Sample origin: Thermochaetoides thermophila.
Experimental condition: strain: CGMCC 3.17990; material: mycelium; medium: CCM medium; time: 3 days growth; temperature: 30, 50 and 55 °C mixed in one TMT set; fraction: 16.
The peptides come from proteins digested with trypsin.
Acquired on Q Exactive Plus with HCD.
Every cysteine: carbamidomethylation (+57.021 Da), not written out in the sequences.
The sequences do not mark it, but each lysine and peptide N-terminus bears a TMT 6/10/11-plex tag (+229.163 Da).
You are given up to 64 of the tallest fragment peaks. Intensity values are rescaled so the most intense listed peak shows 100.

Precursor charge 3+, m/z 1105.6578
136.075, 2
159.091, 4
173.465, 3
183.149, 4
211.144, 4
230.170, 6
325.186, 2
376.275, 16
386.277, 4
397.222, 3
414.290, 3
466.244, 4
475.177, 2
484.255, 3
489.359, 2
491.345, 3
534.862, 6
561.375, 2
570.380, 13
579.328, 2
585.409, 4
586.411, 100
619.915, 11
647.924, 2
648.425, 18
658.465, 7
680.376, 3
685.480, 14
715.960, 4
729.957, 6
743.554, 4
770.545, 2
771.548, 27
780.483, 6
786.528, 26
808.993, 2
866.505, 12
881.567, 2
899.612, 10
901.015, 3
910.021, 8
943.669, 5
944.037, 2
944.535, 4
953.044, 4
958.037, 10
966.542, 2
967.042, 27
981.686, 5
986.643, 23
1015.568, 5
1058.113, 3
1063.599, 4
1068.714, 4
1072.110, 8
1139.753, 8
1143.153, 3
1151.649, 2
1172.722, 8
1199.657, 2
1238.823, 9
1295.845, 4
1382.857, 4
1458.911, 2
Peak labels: 376.275 is y1 +K, 489.359 is y2 +L, 586.411 is y3 +P, 685.480 is y4 +V, 786.528 is y5 +T, 899.612 is y6 +I, 986.643 is y7 +S, 1172.722 is y8 +W, 1382.857 is y10 +PL, 658.465 is b2 +KA, 771.548 is b3 +I, 386.277 is b3 2+, 981.686 is b5 +PL, 491.345 is b5 2+, 1068.714 is b6 +S, 534.862 is b6 2+, 1139.753 is b7 +A, 570.380 is b7 2+, 1238.823 is b8 +V, 619.915 is b8 2+, 1295.845 is b9 +G, 648.425 is b9 2+, 1458.911 is b10 +Y, 729.957 is b10 2+, 780.483 is b11 2+ +T, 808.993 is b12 2+ +G, 866.505 is b13 2+ +D, 910.021 is b14 2+ +S, 967.042 is b15 2+ +N, 1015.568 is b16 2+ +P, 1072.110 is b17 2+ +L, 561.375 is b7-H2O 2+, 901.015 is b14-H2O 2+, 958.037 is b15-H2O 2+, 1063.599 is b17-NH3 2+, 1199.657 is b19-H2O 2+, 743.554 is a3, 183.149 is internal-IP-CO, 211.144 is internal-IP, 325.186 is internal-NPL, 397.222 is internal-PLW, 484.255 is internal-PLWS, 136.075 is immonium Y, 159.091 is immonium W, 230.170 is cleaved tag
Possible sequences: {"KAIPLSAVGYTGDSNPLWSITVPLK": "90%"}
Chemical formula: C146[13C]12H255N32[15N]3O41
Mass error: +7.8 ppm
Bond coverage: 22 of 24
From protein: Glucoamylase (CTHT_0002240, G0RZA2)
Position in protein: 597-621
Observed mass: 3313.952 Da
Order taken from the database: K1-A2, P4-L5